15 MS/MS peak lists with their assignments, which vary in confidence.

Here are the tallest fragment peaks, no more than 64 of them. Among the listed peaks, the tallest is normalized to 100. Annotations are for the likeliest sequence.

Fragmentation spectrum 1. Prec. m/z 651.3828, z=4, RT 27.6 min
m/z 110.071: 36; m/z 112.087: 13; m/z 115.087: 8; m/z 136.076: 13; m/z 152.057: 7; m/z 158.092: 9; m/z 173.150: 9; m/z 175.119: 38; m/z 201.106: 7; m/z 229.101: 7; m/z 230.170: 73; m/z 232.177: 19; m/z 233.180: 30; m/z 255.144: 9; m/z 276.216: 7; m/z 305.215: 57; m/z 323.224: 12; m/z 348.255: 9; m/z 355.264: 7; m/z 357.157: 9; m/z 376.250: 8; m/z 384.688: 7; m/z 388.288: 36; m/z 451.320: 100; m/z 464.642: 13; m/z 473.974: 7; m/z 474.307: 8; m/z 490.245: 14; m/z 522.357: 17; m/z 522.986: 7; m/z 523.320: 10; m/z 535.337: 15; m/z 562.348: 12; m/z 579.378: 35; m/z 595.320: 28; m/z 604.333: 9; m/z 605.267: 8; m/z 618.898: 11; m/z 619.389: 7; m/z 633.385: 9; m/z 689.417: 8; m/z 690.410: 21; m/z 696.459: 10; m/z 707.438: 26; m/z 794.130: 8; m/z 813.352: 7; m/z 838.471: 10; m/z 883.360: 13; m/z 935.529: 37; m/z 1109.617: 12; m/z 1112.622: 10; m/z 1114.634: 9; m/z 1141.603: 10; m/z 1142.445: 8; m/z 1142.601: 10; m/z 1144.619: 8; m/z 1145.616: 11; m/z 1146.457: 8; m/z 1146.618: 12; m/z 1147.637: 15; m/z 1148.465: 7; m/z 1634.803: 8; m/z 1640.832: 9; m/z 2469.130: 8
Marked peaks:
451.320 → y1+
579.378 → y2+
707.438 → y3+
838.471 → y4+
935.529 → y5+
473.974 → b4+++
522.986 → b5+++
562.348 → y2-NH3+
690.410 → y3-NH3+
357.157 → internal PMQ
136.076 → Y immonium
305.215 → intact tag
474.307 → b4+++ M+1
523.320 → b5+++ M+1
Sequence: (tmtpro)-K(tmtpro)SK(tmtpro)YM(ox)TPMQQK(tmtpro) - 0.98

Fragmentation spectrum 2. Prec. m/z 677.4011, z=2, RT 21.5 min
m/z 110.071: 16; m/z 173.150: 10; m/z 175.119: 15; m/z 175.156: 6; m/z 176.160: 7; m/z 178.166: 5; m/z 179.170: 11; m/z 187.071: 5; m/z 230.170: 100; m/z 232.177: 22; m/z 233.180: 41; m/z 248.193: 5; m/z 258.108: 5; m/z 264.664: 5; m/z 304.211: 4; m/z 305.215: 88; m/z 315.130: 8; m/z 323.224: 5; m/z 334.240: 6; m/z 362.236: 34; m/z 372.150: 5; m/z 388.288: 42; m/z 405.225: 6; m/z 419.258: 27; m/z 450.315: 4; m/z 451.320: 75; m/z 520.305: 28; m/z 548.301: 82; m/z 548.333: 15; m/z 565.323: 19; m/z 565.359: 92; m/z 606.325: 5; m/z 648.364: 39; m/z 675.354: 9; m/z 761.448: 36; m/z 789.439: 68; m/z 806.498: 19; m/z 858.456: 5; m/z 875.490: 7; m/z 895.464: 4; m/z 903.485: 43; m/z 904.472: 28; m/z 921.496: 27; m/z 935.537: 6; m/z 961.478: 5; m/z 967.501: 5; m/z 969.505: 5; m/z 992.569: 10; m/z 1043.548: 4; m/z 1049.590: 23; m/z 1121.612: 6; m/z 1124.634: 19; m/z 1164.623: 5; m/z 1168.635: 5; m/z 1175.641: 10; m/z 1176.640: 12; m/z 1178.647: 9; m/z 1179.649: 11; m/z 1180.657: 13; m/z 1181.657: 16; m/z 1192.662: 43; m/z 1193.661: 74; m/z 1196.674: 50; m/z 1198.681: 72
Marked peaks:
451.320 → y1+
565.359 → y2+
806.498 → y4+
992.569 → y6+
362.236 → b1+
419.258 → b2+
548.301 → b3+
789.439 → b5+
903.485 → b6+
548.333 → y2-NH3+
334.240 → a1+
520.305 → a3+
761.448 → a5+
875.490 → a6+
315.130 → internal GEQ
305.215 → intact tag
Sequence: (tmtpro)-GGEQINK(tmtpro) - 0.25

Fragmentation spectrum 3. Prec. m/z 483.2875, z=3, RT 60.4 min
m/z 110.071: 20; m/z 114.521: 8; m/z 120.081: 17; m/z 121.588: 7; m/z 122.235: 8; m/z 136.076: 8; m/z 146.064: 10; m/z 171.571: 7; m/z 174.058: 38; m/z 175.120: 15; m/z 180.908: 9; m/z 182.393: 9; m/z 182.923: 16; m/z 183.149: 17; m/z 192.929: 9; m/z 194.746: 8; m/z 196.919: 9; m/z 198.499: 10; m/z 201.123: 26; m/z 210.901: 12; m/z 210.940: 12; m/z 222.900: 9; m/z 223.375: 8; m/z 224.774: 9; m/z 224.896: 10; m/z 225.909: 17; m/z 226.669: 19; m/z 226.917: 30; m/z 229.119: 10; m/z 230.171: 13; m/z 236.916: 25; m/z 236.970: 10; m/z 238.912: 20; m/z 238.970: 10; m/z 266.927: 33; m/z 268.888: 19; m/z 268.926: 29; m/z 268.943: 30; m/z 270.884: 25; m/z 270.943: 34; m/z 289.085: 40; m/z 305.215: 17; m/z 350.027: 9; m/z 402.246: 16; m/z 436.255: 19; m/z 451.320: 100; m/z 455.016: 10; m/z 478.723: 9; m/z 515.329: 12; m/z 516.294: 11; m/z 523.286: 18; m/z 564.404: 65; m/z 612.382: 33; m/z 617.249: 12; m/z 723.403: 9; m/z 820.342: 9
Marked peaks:
175.120 → y1+
402.246 → y3+
515.329 → y4+
612.382 → y5+
436.255 → b1+
523.286 → b2+
723.403 → b4+
305.215 → intact tag
Sequence: (tmtpro)-MSLSLPLINR - 0.85

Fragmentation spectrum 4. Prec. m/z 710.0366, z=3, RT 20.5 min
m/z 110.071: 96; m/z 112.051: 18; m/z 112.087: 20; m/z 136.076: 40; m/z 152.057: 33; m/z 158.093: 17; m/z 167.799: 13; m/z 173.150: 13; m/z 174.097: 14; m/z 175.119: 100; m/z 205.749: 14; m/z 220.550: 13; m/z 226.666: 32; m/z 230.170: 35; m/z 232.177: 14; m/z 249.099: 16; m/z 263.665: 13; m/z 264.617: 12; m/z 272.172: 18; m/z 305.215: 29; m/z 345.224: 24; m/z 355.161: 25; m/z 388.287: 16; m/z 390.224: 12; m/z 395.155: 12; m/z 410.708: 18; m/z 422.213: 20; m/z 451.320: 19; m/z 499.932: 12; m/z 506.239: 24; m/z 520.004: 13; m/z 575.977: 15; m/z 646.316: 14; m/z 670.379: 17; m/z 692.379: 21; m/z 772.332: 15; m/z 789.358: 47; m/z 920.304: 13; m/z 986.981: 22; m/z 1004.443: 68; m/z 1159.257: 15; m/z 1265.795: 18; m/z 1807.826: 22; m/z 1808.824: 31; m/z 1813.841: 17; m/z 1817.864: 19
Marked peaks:
175.119 → y1+
506.239 → y4+
789.358 → y7+
1004.443 → y10+
670.379 → b8++
158.093 → y1-NH3+
772.332 → y7-NH3+
355.161 → internal APGE
112.087 → R-NH3 immonium
305.215 → intact tag
Sequence: (tmtpro)-K(tmtpro)GSQDSGAPGEAMER - 0.80

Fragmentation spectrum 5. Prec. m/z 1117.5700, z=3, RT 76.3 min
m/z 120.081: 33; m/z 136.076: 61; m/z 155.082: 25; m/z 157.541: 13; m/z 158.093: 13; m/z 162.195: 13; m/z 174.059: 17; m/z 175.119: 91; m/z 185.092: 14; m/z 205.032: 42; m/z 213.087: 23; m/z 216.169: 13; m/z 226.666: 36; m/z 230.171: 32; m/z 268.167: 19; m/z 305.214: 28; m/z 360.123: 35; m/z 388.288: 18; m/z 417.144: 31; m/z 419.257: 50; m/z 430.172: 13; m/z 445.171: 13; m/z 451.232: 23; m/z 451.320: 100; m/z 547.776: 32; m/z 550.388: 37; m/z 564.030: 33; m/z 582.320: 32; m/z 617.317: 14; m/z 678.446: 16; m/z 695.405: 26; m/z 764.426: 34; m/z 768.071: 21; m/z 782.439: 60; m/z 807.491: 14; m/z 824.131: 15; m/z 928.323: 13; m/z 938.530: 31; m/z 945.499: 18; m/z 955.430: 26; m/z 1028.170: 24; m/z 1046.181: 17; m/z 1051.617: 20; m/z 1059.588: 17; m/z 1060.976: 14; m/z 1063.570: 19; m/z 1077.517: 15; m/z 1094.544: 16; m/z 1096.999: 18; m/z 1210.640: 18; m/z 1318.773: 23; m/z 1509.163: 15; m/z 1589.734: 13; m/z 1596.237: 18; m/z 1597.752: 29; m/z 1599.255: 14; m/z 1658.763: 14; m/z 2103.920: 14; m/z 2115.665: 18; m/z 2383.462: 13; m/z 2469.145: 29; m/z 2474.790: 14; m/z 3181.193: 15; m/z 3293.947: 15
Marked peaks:
451.320 → y1+
550.388 → y2+
678.446 → y3+
807.491 → y4+
938.530 → y5+
1051.617 → y6+
1318.773 → y9+
174.059 → b1+
360.123 → b3+
417.144 → b4+
268.167 → internal PGL
120.081 → F immonium
305.214 → intact tag
Sequence: (ac)-MEGGFGSDFGGSGSGK(tmtpro)LDPGLIMEQVK(tmtpro) - 0.90

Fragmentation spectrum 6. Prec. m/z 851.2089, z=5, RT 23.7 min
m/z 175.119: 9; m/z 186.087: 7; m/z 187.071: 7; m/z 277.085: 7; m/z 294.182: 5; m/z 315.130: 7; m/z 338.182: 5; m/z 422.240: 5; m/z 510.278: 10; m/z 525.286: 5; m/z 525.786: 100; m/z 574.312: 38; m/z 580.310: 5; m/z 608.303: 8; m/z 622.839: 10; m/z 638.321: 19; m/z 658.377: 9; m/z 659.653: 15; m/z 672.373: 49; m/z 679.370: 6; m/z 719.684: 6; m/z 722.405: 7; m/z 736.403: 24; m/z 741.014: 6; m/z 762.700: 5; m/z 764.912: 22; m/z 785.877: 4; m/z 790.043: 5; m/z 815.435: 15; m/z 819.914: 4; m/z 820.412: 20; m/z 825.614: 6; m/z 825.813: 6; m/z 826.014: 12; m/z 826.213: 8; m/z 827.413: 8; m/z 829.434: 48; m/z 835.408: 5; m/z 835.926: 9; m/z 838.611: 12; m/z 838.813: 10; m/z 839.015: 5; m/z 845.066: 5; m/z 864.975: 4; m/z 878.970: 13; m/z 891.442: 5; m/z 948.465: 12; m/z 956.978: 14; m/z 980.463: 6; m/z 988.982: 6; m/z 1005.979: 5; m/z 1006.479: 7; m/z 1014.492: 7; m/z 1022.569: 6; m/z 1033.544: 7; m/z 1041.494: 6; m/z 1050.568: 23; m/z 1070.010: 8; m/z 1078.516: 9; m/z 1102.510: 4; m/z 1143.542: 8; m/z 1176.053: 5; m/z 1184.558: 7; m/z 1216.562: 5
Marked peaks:
175.119 → y1+
338.182 → y2+
988.982 → y17++
659.653 → y17+++
1050.568 → b6+
525.786 → b6++
574.312 → b7++
622.839 → b8++
672.373 → b9++
736.403 → b10++
764.912 → b11++
829.434 → b12++
878.970 → b13++
638.321 → y10-NH3++
956.978 → y17-CH4SO++
980.463 → y17-NH3++
1033.544 → b6-NH3+
1022.569 → a6+
186.087 → internal QG
187.071 → internal GE
277.085 → internal M(ox)E
294.182 → internal PPV
315.130 → internal QGE
422.240 → internal PPVQ
608.303 → internal PPVQGE
Sequence: (tmtpro)-RPQYSNPPVQGEVM(ox)EGADNQGAGEQGRPVRQNM(ox)YR - 0.90

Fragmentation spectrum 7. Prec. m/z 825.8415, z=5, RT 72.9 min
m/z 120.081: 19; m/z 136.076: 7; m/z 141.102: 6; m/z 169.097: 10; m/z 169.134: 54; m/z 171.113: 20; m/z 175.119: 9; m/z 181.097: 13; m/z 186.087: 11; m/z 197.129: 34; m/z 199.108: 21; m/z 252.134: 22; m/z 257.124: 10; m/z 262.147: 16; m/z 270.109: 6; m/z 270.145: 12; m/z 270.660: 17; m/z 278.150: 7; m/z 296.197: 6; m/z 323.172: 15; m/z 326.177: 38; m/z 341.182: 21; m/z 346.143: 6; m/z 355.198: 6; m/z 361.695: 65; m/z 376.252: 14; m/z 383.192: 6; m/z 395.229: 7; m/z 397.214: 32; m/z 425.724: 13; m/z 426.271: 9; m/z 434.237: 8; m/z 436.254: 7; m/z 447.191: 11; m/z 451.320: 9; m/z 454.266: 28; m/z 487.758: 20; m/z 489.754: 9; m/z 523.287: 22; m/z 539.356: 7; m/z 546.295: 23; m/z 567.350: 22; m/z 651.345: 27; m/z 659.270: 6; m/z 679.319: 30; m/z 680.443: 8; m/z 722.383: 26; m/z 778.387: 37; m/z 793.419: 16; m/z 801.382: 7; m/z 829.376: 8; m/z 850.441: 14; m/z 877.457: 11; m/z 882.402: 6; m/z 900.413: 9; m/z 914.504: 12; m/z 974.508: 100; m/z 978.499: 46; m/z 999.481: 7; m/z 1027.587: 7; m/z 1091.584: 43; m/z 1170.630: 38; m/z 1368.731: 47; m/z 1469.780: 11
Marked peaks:
175.119 → y1+
679.319 → y6+
778.387 → y7+
877.457 → y8+
974.508 → y9+
487.758 → y9++
1170.630 → y11+
1368.731 → y13+
1469.780 → y14+
376.252 → b1+
523.287 → b2+
651.345 → b3+
722.383 → b4+
793.419 → b5+
850.441 → b6+
978.499 → b7+
1091.584 → b8+
914.504 → b7-CH4SO+
1027.587 → b8-CH4SO+
141.102 → internal PA-CO
169.097 → internal PA
169.134 → internal PV-CO
171.113 → internal GL
181.097 → internal PT-H2O
186.087 → internal GQ
197.129 → internal PV
199.108 → internal PT
252.134 → internal PAT-H2O
257.124 → internal AGQ
270.109 → internal PDG
270.145 → internal PAT
296.197 → internal VPV
341.182 → internal PATA
346.143 → internal PTM(ox)
383.192 → internal PDGL
395.229 → internal PTPV
447.191 → internal PTM(ox)T
454.266 → internal PATAL
567.350 → internal PATALL
659.270 → internal PTM(ox)TPD
Sequence: (tmtpro)-AM(ox)QAAGQIPATALLPTM(ox)TPDGLAVTPTPVPVVGSQMTR - 0.90

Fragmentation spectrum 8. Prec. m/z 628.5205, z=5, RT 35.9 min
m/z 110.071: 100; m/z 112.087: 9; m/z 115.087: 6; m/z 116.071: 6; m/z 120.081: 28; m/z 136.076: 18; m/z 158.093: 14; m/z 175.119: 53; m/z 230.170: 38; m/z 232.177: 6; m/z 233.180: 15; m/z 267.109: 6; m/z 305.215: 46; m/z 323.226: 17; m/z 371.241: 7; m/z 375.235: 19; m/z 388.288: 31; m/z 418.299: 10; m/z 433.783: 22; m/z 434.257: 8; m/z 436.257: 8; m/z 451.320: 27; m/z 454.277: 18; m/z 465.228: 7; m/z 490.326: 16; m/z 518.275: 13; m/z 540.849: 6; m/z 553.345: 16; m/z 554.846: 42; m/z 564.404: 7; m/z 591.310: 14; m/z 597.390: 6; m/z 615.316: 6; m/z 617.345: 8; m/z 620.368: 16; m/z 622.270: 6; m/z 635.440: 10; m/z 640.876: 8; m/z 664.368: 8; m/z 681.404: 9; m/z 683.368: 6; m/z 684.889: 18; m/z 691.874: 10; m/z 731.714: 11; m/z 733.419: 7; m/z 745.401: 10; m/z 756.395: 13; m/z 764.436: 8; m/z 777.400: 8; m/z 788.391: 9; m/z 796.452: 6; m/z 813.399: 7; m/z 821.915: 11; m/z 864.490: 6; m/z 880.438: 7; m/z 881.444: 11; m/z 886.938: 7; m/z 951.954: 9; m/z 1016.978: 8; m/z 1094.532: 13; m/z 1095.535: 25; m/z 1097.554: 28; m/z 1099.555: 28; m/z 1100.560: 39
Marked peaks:
175.119 → y1+
434.257 → b1+
433.783 → b2++
490.326 → b3++
554.846 → b4++
620.368 → b5++
684.889 → b6++
158.093 → y1-NH3+
110.071 → H immonium
112.087 → R-NH3 immonium
305.215 → intact tag
Sequence: (tmtpro)-EK(tmtpro)LEMEM(ox)EAARHEHQVM(ox)LMR - 0.45 or (tmtpro)-EK(tmtpro)LEMEMEAARHEHQVM(ox)LM(ox)R - 0.30 or (tmtpro)-EK(tmtpro)LEMEM(ox)EAARHEHQVMLM(ox)R - 0.10

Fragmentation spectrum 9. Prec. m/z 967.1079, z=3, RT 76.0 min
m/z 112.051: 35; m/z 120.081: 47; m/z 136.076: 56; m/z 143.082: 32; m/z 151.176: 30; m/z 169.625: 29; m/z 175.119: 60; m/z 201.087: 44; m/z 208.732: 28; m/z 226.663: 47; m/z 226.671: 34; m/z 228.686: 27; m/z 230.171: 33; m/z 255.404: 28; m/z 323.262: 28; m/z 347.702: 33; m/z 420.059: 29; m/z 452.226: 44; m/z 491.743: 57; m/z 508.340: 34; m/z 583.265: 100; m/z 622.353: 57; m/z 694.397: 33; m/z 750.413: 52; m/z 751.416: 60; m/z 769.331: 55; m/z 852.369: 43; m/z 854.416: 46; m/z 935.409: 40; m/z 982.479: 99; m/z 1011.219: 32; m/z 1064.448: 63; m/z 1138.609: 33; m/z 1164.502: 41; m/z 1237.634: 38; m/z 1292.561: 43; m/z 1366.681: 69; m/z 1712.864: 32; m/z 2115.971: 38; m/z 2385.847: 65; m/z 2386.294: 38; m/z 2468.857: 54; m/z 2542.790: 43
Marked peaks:
175.119 → y1+
452.226 → y3+
583.265 → y4+
769.331 → y6+
854.416 → b7+
982.479 → b8+
491.743 → b8++
1237.634 → b11+
1366.681 → b12+
852.369 → y7-CH4SO+
694.397 → internal PLRAQQ
136.076 → Y immonium
Sequence: (ac)-MDPLRAQQLAAELEVEM(ox)M(ox)ADMYNR - 0.90

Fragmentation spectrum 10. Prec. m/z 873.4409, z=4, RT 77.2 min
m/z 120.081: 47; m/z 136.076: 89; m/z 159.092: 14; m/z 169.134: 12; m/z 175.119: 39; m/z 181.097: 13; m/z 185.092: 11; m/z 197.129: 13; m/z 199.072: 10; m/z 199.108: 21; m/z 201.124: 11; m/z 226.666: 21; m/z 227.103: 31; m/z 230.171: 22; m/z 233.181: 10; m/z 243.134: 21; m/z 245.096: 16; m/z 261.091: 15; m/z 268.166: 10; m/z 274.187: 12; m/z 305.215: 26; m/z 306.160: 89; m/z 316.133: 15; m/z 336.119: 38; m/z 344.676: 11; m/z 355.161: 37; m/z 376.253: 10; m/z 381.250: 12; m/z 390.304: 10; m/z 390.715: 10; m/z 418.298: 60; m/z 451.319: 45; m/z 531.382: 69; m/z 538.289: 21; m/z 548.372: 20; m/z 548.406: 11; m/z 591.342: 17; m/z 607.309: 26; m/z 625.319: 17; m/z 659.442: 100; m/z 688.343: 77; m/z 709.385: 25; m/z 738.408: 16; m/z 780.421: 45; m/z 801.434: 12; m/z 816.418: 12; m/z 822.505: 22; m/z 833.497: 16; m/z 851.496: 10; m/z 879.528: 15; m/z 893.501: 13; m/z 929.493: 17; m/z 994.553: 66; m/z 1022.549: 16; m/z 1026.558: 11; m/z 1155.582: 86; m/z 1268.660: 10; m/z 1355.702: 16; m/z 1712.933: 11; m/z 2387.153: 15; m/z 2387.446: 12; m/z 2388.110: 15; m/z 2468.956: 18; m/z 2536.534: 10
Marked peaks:
175.119 → y1+
306.160 → y2+
688.343 → y6+
344.676 → y6++
801.434 → y7+
929.493 → y8+
1155.582 → y10+
1268.660 → y11+
1355.702 → y12+
418.298 → b1+
531.382 → b2+
659.442 → b3+
822.505 → b4+
879.528 → b5+
994.553 → b6+
390.304 → a1+
169.134 → internal PV-CO
181.097 → internal PT-H2O
185.092 → internal SP
197.129 → internal PV
199.108 → internal PT
201.124 → internal SL
227.103 → internal PE
243.134 → internal LE
261.091 → internal ME
268.166 → internal PVA
336.119 → internal YGD
355.161 → internal PEQ
381.250 → internal LPVA
538.289 → internal PPTLE
625.319 → internal PPTLES
136.076 → Y immonium
305.215 → intact tag
Sequence: (tmtpro)-LLQYGDMEEGASPPTLESLPEQLPVADMR - 0.99

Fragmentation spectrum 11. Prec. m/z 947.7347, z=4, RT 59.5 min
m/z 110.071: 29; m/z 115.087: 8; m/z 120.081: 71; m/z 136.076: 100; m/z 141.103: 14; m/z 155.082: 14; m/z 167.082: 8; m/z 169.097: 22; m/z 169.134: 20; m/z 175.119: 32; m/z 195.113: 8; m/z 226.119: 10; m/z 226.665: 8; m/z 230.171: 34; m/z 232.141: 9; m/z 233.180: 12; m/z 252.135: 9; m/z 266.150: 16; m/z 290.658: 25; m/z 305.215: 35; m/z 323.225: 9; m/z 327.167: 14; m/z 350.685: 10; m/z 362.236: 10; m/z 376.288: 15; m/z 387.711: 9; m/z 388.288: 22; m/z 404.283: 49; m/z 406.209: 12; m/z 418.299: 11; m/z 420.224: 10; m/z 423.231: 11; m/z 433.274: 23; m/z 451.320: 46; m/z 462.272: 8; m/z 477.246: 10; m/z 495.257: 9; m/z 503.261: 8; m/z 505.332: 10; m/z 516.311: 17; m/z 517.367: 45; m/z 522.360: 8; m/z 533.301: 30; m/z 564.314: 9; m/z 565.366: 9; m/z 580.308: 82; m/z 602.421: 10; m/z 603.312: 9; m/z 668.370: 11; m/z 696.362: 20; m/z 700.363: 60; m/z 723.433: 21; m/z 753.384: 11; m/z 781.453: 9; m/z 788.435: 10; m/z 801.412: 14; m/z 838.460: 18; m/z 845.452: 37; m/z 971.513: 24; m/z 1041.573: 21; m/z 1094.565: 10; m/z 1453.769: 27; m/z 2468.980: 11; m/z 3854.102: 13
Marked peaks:
175.119 → y1+
603.312 → y5+
700.363 → y6+
350.685 → y6++
801.412 → y7+
971.513 → y9+
362.236 → b1+
433.274 → b2+
580.308 → b3+
845.452 → b6+
1041.573 → b8+
516.311 → b3-CH4SO+
781.453 → b6-CH4SO+
226.119 → internal PAG
252.135 → internal PPG
266.150 → internal PPA
327.167 → internal PAGT
420.224 → internal PAPPG
462.272 → internal PPAPV
495.257 → internal PAGTPA
305.215 → intact tag
Sequence: (tmtpro)-GAM(ox)PPAPVPAGTPAPPGPATMM(ox)PDGTLGLTPPTTER - 0.45 or (tmtpro)-GAM(ox)PPAPVPAGTPAPPGPATM(ox)MPDGTLGLTPPTTER - 0.45

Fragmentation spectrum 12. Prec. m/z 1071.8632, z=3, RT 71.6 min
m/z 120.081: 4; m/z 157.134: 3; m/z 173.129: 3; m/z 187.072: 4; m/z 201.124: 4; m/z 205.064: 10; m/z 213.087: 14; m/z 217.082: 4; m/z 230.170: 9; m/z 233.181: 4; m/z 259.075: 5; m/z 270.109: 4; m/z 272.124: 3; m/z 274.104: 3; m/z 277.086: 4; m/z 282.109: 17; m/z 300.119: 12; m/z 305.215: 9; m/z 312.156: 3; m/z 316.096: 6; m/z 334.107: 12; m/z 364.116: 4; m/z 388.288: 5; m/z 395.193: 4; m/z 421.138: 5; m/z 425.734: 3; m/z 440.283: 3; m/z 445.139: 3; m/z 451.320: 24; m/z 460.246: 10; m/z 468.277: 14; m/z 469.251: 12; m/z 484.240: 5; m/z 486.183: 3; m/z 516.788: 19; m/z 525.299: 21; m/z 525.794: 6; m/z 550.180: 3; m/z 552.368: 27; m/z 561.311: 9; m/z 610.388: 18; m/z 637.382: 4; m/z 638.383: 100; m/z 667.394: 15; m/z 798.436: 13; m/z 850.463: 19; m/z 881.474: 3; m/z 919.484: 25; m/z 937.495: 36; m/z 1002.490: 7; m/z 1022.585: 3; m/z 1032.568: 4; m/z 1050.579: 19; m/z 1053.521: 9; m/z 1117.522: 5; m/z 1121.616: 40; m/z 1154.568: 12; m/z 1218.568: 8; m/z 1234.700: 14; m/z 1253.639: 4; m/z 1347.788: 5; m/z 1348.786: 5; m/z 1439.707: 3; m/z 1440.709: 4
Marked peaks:
451.320 → y1+
552.368 → y2+
667.394 → y3+
798.436 → y4+
1002.490 → y6+
1117.522 → y7+
1218.568 → y8+
468.277 → b1+
525.299 → b2+
638.383 → b3+
850.463 → b5+
937.495 → b6+
1050.579 → b7+
1121.616 → b8+
1234.700 → b9+
1347.788 → b10+
881.474 → y5-CH4SO+
1053.521 → y7-CH4SO+
1154.568 → y8-CH4SO+
1253.639 → y9-CH4SO+
1439.707 → y11-CH4SO+
919.484 → b6-H2O+
1032.568 → b7-H2O+
440.283 → a1+
610.388 → a3+
1022.585 → a7+
173.129 → internal SL-CO
187.072 → internal GE
201.124 → internal SL
205.064 → internal M(ox)G
213.087 → internal PD
217.082 → internal SE
259.075 → internal EM(ox)-H2O
274.104 → internal TDG
277.086 → internal EM(ox)
282.109 → internal PDS-H2O
300.119 → internal PDS
316.096 → internal EM(ox)G-H2O
334.107 → internal EM(ox)G
364.116 → internal SEM(ox)
421.138 → internal SEM(ox)G
484.240 → internal PDSLA
305.215 → intact tag
1348.786 → b10+ M+1
1440.709 → y11-CH4SO+ M+1
Sequence: (tmtpro)-YGLPDSLAILSEM(ox)GEVTDGM(ox)MDTK(tmtpro) - 0.95

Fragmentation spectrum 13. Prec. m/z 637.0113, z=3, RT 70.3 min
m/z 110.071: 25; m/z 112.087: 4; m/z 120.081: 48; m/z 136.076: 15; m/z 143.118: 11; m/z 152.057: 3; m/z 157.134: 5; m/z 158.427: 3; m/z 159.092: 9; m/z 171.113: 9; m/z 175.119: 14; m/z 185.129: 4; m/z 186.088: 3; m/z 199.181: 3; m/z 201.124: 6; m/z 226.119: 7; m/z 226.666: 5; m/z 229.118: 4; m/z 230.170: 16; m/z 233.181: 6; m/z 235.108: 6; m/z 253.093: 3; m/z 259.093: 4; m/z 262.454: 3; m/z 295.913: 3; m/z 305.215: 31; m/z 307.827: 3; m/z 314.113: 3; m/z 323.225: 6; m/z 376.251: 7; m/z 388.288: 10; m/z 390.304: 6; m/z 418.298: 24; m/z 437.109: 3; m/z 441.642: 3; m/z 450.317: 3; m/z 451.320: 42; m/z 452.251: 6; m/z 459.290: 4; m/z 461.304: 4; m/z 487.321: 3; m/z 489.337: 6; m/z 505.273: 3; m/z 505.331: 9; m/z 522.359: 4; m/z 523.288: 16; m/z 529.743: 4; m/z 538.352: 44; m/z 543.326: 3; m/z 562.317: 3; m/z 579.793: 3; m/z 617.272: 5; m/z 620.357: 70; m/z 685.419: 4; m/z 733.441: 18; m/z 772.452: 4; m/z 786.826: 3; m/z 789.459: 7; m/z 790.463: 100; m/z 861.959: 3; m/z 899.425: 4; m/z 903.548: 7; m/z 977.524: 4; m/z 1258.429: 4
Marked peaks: -
Sequence: unidentified

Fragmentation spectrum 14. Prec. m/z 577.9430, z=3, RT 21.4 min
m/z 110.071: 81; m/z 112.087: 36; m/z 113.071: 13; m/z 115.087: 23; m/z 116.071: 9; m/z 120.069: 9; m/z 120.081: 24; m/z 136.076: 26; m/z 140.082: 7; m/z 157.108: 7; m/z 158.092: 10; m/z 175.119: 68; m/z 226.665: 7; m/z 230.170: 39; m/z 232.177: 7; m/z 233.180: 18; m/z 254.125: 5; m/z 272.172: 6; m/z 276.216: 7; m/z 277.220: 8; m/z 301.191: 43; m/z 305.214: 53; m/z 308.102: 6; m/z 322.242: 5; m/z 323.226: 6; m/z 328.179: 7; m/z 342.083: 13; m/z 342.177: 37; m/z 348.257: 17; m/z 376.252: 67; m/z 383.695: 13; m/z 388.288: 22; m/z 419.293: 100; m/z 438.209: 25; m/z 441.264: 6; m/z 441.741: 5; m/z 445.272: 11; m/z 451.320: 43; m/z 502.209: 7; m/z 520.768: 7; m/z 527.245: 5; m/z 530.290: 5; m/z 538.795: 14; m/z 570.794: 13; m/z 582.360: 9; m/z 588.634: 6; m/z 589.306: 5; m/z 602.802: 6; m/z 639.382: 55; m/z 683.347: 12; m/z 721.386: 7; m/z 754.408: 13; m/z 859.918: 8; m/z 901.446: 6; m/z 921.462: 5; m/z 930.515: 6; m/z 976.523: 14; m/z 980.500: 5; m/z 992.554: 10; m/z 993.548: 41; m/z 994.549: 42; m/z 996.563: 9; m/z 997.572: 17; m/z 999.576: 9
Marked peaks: -
Sequence: unknown

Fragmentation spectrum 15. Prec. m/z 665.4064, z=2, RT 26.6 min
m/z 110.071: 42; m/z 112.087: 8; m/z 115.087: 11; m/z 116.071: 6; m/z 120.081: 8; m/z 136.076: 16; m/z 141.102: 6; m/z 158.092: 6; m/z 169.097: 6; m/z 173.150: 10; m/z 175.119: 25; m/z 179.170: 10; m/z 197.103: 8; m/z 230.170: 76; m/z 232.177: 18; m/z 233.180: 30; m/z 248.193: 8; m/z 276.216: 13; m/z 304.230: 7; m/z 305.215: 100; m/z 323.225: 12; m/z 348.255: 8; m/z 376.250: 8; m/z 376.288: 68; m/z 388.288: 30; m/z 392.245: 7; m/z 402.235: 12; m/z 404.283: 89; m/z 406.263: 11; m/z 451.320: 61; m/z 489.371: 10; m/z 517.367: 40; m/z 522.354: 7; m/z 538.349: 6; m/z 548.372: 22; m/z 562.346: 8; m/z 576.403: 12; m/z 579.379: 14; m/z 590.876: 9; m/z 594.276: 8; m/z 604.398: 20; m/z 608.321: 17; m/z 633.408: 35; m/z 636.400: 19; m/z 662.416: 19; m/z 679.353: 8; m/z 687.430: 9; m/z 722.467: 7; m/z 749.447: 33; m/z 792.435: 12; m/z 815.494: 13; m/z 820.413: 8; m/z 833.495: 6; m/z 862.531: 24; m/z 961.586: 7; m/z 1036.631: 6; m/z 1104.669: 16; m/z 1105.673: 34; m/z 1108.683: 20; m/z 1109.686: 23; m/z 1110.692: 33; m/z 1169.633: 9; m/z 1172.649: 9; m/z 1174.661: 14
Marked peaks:
451.320 → y1+
538.349 → y2+
722.467 → y4+
406.263 → b1+
608.321 → b3+
679.353 → b4+
792.435 → b5+
305.215 → intact tag
Sequence: (tmtpro)-TSDALSK(tmtpro) - 0.60

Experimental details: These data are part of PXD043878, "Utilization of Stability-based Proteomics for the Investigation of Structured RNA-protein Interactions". Sample from Homo sapiens. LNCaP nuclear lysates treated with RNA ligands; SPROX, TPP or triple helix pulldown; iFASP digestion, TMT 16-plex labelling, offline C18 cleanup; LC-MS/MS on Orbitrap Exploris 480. Conditions of this sample: strain: LNCaP; material: nuclear lysate. Proteolysis was carried out with trypsin. For these measurements the instrument was Orbitrap Exploris 480 and fragmentation was done by HCD.